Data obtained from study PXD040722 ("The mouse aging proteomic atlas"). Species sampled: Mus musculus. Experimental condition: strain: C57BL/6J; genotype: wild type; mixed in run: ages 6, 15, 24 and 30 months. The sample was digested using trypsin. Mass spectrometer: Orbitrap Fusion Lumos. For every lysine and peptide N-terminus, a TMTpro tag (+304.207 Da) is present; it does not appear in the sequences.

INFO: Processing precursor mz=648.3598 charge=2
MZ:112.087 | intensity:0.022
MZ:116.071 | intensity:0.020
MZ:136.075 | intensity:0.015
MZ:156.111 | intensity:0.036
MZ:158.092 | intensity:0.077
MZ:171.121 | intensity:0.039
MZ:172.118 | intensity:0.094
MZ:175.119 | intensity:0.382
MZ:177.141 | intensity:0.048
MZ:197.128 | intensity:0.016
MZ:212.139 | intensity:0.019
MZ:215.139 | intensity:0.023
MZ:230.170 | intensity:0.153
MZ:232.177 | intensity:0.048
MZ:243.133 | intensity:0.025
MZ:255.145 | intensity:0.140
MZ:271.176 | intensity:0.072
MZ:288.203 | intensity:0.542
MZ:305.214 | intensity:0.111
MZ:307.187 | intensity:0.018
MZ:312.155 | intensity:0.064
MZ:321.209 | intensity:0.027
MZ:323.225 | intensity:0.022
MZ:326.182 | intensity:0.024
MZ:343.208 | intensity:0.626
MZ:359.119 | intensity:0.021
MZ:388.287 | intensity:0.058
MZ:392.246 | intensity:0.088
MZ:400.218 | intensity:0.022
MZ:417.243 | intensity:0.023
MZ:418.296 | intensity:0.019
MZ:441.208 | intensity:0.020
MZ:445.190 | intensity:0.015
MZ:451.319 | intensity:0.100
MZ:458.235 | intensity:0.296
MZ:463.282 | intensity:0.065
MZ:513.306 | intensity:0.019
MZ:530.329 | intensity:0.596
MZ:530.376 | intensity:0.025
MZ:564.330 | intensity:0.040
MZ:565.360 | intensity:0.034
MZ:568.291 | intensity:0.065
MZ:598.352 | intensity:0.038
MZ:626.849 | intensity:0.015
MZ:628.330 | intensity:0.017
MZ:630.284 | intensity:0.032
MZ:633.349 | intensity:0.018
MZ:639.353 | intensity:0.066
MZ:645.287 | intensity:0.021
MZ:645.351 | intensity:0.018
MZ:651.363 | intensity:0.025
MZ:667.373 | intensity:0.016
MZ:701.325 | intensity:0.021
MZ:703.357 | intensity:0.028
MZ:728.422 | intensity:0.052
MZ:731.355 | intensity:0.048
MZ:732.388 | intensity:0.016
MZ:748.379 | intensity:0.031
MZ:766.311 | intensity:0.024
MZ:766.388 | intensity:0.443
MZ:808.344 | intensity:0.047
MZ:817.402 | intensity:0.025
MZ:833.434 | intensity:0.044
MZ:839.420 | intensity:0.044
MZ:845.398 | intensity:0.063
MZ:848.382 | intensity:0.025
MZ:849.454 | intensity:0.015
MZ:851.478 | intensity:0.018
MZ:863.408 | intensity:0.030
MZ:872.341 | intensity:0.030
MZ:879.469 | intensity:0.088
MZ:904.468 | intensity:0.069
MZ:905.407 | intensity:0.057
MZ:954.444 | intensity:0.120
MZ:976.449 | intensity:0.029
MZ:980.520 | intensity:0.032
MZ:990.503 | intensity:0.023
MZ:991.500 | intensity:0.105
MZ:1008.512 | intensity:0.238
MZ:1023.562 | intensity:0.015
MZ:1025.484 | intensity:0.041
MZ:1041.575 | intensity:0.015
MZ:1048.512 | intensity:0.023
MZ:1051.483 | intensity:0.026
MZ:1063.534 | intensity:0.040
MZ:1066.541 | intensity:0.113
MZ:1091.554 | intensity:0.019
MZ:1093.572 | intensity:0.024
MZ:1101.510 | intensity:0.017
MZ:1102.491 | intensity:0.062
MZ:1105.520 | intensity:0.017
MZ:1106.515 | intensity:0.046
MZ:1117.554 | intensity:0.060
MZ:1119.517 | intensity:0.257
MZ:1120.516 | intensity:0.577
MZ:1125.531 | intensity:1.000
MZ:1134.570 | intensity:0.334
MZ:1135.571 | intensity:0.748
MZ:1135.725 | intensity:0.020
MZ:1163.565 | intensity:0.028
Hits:
* SATSDLELR [99%]
Modifications: only the fixed ones
Calculated monoisotopic mass: 1294.7053 Da
Precursor error: -0.2 ppm
Share of listed intensity explained: 33%
Bonds covered: 8 of 8
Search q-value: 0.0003
Protein: Striated muscle-specific serine/threonine-protein kinase (Speg, Q62407)
Organism: Mus musculus
Interpreted peaks:
112.09 imm R-NH3
158.09 y1-NH3
175.12 y1
271.18 y2-NH3
288.20 y2
305.21 cleaved tag
392.25 b1
400.22 y3-NH3
417.24 y3
445.19 int(SDLE)
463.28 b2
513.31 y4-NH3
530.33 y4
564.33 b3
628.33 y5-NH3
633.35 b4-H2O
639.35 precursor-H2O 2+
645.35 y5
651.36 b4
732.39 y6
748.38 b5-H2O
766.39 b5
833.43 y7
851.48 a6
879.47 b6
904.47 y8
980.52 a7
990.50 b7-H2O
1008.51 b7